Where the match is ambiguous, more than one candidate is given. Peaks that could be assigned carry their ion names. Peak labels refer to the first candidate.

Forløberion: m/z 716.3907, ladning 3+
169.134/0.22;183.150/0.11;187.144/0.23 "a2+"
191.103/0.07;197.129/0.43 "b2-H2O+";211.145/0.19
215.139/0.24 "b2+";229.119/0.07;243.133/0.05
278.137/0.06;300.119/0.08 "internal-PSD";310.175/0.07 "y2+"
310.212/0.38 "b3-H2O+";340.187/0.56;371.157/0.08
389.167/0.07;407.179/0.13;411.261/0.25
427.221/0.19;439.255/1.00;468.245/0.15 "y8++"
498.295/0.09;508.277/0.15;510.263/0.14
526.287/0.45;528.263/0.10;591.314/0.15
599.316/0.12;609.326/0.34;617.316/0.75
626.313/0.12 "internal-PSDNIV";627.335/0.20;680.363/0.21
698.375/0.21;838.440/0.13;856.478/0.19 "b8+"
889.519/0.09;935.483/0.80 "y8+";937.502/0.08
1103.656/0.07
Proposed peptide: ITLNSVLDVSGLPSDNIVYK, 90%
Molecular formula: C96H159N23O32; Calculated monoisotopic mass: 2146.1522 Da; Precursor mass error: -0.9 ppm; Explained intensity: 30%; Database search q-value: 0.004

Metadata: Sample: Plasmodium falciparum 3D7. Formaldehyde cross-linked ring-stage parasites, nuclear chromatin sonicated, anti-HA immunoprecipitation of dCas9-3HA, on-bead trypsin/LysC digestion, C18 StageTip desalting; nanoLC-MS/MS data-dependent label-free on Q Exactive HF-X. Sample details: strain: 3D7. Enzymatic digestion was performed using trypsin. The instrument was Q Exactive HF-X, and the fragmentation method was HCD.